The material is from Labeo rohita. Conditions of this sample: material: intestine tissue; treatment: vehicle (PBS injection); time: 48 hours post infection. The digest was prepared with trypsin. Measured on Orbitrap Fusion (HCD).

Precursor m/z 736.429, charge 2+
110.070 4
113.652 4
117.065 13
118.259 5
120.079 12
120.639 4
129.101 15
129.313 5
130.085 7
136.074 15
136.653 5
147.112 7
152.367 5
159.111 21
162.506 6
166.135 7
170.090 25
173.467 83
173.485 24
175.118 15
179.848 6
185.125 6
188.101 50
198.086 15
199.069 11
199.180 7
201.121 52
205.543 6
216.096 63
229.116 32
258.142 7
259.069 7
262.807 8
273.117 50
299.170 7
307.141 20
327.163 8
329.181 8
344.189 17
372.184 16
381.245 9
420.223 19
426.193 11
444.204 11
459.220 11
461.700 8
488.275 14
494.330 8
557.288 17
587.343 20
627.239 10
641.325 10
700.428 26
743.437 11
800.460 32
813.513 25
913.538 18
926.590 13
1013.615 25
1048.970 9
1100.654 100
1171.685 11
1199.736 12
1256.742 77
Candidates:
  [Carbamidomethyl]-SAGVSSLILVALER (70%)
Neutral mass: 1470.843 Da
Peaks accounted for:
117.065	a1
175.118	y1
185.125	internal-AL
188.101	a2
198.086	b2-H2O
201.121	internal-SL
216.096	b2
273.117	b3
344.189	a4
372.184	b4
459.220	b5
488.275	y4
587.343	y5
641.325	b7-H2O
700.428	y6
813.513	y7
926.590	y8
1013.615	y9
1100.654	y10
1199.736	y11
1256.742	y12